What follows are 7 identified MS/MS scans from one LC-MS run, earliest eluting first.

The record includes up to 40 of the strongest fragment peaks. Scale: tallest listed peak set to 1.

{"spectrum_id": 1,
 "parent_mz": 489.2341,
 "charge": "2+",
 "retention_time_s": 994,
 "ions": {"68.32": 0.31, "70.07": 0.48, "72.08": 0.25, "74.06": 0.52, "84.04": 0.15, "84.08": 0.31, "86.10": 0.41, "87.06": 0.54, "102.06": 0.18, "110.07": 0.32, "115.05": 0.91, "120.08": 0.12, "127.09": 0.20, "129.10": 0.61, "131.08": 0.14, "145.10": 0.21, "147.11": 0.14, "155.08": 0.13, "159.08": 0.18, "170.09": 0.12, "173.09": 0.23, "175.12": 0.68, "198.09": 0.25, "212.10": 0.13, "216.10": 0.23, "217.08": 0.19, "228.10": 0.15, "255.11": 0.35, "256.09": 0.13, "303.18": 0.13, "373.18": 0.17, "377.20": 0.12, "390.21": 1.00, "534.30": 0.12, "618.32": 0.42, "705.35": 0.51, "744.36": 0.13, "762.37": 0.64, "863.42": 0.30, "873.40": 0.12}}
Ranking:
1. [+43.0058]-ATGSEVSQR (confidence 99%)
Backbone bonds with an ion: 7 of 8
Protein's organism: Homo sapiens
Interpreted peaks:
- 390.21: y3
- 115.05: b1
- 175.12: y1
- 762.37: y7
- 87.06: a1
- 74.06: T immonium
- 705.35: y6
- 618.32: y5
- 255.11: b3-H2O
- 863.42: y8
- 198.09: b2-H2O
- 72.08: V immonium
- 216.10: b2
- 217.08: int SE
- 159.08: int TG
- 102.06: E immonium
- 373.18: y3-NH3
- 84.04: E-H2O immonium
- 131.08: int TG-CO
- 744.36: y7-H2O
- 303.18: y2

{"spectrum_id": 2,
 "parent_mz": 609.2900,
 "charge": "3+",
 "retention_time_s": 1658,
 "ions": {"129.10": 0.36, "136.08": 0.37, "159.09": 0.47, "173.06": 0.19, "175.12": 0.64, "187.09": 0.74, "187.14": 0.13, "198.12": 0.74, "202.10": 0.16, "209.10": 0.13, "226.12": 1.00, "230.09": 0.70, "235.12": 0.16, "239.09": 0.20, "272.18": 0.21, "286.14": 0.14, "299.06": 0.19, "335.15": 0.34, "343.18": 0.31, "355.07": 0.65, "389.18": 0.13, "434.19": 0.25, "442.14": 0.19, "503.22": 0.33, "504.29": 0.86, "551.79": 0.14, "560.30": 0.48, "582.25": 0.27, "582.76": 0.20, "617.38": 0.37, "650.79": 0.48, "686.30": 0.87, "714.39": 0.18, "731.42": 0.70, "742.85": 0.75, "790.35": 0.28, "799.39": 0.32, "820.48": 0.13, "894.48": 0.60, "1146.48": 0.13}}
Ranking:
1. [+42.0106]-WLLAHC[+57.0215]GRPQTEC[+57.0215]R (confidence 99%)
Backbone bonds with an ion: 7 of 13
Protein's organism: Homo sapiens
Interpreted peaks:
- 686.30: y11(2+)
- 742.85: y12(2+)
- 175.12: y1
- 650.79: y10(2+)
- 159.09: W immonium
- 335.15: y2
- 799.39: y13(2+)
- 790.35: y6
- 1146.48: y9-NH3

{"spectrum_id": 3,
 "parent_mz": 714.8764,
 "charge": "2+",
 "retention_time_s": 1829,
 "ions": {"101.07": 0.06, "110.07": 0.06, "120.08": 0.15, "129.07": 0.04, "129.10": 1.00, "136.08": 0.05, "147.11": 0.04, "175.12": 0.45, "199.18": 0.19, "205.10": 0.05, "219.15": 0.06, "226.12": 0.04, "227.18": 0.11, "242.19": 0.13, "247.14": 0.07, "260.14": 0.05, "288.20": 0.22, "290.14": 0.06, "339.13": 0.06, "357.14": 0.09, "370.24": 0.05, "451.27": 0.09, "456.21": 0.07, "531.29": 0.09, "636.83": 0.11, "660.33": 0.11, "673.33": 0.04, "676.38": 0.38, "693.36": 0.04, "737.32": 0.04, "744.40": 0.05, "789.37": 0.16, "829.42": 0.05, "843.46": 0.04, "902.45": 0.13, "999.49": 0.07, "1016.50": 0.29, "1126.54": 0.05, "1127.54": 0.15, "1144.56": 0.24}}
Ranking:
1. [+43.0058]-LKQNLEEQLDR (confidence 99%)
Backbone bonds with an ion: 9 of 10
Protein's organism: Homo sapiens
Interpreted peaks:
- 129.10: a1
- 175.12: y1
- 1016.50: y8
- 1144.56: y9
- 789.37: y6
- 1127.54: y9-NH3
- 902.45: y7
- 660.33: y5
- 636.83: y10(2+)
- 531.29: y4
- 999.49: y8-NH3
- 101.07: Q immonium
- 290.14: y2
- 1126.54: y9-H2O

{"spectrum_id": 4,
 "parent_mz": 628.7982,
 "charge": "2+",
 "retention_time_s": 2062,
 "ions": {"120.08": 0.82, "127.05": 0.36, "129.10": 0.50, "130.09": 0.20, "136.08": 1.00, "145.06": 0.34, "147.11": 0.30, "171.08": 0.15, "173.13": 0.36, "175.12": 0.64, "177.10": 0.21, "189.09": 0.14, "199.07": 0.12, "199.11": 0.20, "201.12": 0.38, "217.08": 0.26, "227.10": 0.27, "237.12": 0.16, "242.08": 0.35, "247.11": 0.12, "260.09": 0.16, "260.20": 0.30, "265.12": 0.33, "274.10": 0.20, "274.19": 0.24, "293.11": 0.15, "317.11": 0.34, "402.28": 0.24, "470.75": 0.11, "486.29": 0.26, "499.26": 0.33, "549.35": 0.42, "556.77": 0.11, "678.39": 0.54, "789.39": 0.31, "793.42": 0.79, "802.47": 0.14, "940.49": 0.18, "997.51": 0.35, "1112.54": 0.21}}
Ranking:
1. [+43.0058]-TDGFDEFKVR (confidence 99%)
Backbone bonds with an ion: 9 of 9
Protein's organism: Homo sapiens
Interpreted peaks:
- 120.08: F immonium
- 793.42: y6
- 175.12: y1
- 678.39: y5
- 549.35: y4
- 997.51: y8
- 242.08: b2-H2O
- 317.11: b3
- 145.06: b1
- 499.26: y8(2+)
- 274.19: y2
- 402.28: y3
- 1112.54: y9
- 940.49: y7
- 260.09: b2
- 556.77: y9(2+)
- 470.75: y7(2+)

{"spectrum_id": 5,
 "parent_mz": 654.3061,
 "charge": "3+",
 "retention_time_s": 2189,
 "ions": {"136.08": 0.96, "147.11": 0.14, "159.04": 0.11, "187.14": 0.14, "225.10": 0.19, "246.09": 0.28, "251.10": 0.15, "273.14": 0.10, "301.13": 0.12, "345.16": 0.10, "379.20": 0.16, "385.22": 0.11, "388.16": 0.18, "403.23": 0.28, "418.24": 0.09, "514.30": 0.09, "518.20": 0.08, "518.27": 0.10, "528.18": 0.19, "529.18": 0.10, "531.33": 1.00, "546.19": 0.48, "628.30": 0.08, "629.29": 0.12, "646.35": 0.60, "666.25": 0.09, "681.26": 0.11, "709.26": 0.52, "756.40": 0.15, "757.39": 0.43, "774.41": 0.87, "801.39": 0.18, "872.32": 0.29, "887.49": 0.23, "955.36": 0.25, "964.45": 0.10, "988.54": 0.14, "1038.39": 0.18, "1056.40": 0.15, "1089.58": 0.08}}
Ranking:
1. [+43.0058]-DYSHYYTTIQDLRDK (confidence 99%)
Backbone bonds with an ion: 11 of 14
Protein's organism: Homo sapiens
Interpreted peaks:
- 531.33: y4
- 136.08: Y immonium
- 774.41: y6
- 646.35: y5
- 709.26: b5
- 546.19: b4
- 757.39: y6-NH3
- 872.32: b6
- 955.36: b7-H2O
- 887.49: y7
- 528.18: b4-H2O
- 225.10: int SH
- 388.16: int YSH
- 379.20: y6-NH3(2+)
- 756.40: y6-H2O
- 251.10: int YS
- 1056.40: b8-H2O
- 988.54: y8
- 147.11: y1
- 301.13: int HY
- 159.04: b1
- 681.26: a5
- 385.22: int DLR
- 273.14: int HY-CO
- 418.24: y3
- 514.30: y4-NH3
- 518.20: a4
- 1089.58: y9

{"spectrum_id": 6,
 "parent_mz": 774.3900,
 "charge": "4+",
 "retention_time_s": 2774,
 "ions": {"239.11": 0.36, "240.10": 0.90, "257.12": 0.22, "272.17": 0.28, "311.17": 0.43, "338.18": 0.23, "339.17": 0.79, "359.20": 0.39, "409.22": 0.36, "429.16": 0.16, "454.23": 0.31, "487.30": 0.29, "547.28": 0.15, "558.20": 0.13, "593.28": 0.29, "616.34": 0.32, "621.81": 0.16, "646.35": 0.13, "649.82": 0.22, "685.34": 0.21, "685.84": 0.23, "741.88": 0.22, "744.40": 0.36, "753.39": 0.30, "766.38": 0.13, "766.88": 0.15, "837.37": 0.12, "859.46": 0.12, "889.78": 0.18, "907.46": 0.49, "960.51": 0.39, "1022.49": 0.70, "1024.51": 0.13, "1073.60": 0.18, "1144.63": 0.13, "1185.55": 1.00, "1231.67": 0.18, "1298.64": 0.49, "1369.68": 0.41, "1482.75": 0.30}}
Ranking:
1. QQVAPTDDETGKELVLALYDYQEKSPR via the M+1 peak (confidence 90%)
Backbone bonds with an ion: 13 of 26
Protein's organism: Homo sapiens
Interpreted peaks:
- 1185.55: y9
- 240.10: b2-NH3
- 339.17: b3-NH3
- 1022.49: y8
- 907.46: y7
- 1298.64: y10
- 1369.68: y11
- 359.20: y3
- 239.11: b2-H2O
- 744.40: y6
- 409.22: b4-H2O
- 616.34: y5
- 454.23: y7(2+)
- 1482.75: y12
- 593.28: y9(2+)
- 487.30: y4
- 272.17: y2
- 338.18: b3-H2O
- 685.84: y11(2+) M+1
- 257.12: b2
- 741.88: y12(2+)
- 649.82: y10(2+)
- 685.34: y11(2+)
- 889.78: y23(3+)
- 429.16: int PTDD
- 558.20: int PTDDE
- 837.37: b8-H2O
Looks chimeric with: GM[+15.9949]LSAITNVVQNTGK (2+, m/z 774.91): y5 547.28, y6 646.35, y8 859.46, y9 960.51, y10 1073.60, y11 1144.63, y12 1231.67

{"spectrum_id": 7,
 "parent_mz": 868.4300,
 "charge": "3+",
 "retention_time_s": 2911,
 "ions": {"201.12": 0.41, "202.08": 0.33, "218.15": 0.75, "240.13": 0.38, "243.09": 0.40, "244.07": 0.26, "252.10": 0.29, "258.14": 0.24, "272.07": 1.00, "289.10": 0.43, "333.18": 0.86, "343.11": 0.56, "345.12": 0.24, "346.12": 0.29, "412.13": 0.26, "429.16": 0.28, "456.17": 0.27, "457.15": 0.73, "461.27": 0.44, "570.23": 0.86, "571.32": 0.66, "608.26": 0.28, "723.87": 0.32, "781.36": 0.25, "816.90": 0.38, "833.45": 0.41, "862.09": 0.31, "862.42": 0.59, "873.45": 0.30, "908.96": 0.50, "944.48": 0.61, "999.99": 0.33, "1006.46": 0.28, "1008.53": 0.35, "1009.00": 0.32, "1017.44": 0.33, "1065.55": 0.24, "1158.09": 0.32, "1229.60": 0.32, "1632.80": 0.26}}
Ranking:
1. QC[+57.0215]ANLQAAIADAEQRGEMALKDAK via the M+1 peak (confidence 85%)
2. something else (confidence 15%)
Backbone bonds with an ion: 9 of 23
Interpreted peaks:
- 272.07: b2-NH3
- 570.23: b5-NH3
- 333.18: y3
- 218.15: y2
- 457.15: b4-NH3
- 944.48: y18(2+)
- 862.42: p-NH3(3+)
- 343.11: b3-NH3
- 908.96: y17(2+)
- 461.27: y4
- 289.10: b2
- 201.12: y2-NH3
- 816.90: y15(2+)
- 999.99: y19-NH3(2+)
- 723.87: y13(2+)
- 862.09: p-H2O(3+)
- 873.45: y16(2+)
- 1006.46: b19-NH3(2+)
- 456.17: b4-H2O
- 1632.80: y15

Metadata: The origin of the sample is Homo sapiens. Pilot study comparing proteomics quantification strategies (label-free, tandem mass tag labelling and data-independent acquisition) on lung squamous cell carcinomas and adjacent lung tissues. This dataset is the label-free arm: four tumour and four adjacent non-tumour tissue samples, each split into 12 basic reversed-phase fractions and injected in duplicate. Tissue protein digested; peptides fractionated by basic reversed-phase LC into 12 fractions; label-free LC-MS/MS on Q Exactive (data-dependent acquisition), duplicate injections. Experimental condition: material: lung tissue; clinical group: lung squamous cell carcinoma tumor; method: label-free LC-MS/MS, Q Exactive, basic reversed-phase fractionation; fraction: bRPLC fraction 06. The digesting enzyme was trypsin. Fragmentation by HCD.